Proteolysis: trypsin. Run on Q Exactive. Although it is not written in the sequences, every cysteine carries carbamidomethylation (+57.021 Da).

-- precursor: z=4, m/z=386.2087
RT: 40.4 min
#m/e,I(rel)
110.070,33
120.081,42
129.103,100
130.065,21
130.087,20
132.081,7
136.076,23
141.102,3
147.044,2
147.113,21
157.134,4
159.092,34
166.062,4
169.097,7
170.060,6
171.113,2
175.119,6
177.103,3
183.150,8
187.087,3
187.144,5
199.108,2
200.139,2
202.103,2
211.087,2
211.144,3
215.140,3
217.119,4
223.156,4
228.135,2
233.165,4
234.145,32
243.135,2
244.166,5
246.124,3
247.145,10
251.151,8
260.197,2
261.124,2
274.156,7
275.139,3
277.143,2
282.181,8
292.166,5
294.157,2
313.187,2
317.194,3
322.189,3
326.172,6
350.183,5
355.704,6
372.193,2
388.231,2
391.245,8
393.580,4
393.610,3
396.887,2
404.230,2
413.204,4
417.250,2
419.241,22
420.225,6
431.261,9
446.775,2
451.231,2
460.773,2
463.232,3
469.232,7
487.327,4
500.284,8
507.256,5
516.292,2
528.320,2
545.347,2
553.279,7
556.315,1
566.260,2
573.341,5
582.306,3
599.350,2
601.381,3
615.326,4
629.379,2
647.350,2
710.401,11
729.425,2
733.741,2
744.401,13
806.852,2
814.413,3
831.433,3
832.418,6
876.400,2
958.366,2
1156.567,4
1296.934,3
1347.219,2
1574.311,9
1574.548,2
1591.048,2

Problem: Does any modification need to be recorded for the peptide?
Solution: Negative.

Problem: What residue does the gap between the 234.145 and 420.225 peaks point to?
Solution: The gap equals 186.080 and corresponds to tryptophan (W), which has a residue mass of 186.079.

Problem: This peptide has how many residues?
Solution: 13 residues long.

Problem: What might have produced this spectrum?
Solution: KYPAIHPLDSWSK (99%)

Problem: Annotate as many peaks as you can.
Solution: y1 +K at 147.113 | y2 +S at 234.145 | y3 +W at 420.225 | y4 +S at 507.256 | y7 +PLD at 832.418 | b2 +KY at 292.166 | b5 +PAI at 573.341 | b6 +H at 710.401 | b6^2 at 355.704 | b7^2 +P at 404.230 | b8^2 +L at 460.773 | y1-H2O at 129.103 | y1-NH3 at 130.087 | y2-NH3 at 217.119 | y3-NH3^2 at 202.103 | y7-H2O at 814.413 | b2-H2O at 274.156 | b2-NH3 at 275.139 | b3-NH3 at 372.193 | b5-NH3 at 556.315 | a5 at 545.347 | int(PAI) at 282.181 | int(AIH) at 322.189 | int(PLD) at 326.172 | int(PLDS) at 413.204 | int(PAIH) at 419.241 | int(HPLD) at 463.232 | int(PAIHP) at 516.292 | int(PAIHPL) at 629.379 | imm(H) at 110.070 | imm(Y) at 136.076 | imm(W) at 159.092

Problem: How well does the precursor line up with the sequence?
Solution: Compared with the calculated m/z (386.2082), the error amounts to +1.2 ppm.

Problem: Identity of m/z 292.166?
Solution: Ion: b2. m/z: 292.166. Corresponds to the first 2 residues (KY), charge 1+.

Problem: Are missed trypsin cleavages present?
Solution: 1 skipped, after K1.

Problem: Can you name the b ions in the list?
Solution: b2, b5, b6, b7 and b8.